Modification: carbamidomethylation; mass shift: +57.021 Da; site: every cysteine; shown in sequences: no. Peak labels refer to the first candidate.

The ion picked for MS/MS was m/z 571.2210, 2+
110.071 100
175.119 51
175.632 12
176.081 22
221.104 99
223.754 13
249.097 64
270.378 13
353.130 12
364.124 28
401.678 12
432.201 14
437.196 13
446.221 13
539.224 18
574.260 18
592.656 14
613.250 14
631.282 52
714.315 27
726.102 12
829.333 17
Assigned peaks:
  110.071 imm H
  175.119 y1
  221.104 a2
  249.097 b2
  353.130 b6++
  364.124 b3
  437.196 y3
  539.224 p-CH4SO++
  574.260 y4
  631.282 y5
  714.315 y6-CH4SO
Putative peptide: [Gln->pyro-Glu]-QHDM[Oxidation]GHMMR
Confidence in the match: almost certain
Other candidates: none
Chemical formula: C44H68N16O14S3
Monoisotopic mass: 1140.4263 Da
Precursor error: +1.0 ppm
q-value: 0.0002
Species: Homo sapiens

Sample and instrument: Sample organism: Homo sapiens. For digestion, trypsin was used. Measured on Q Exactive (HCD).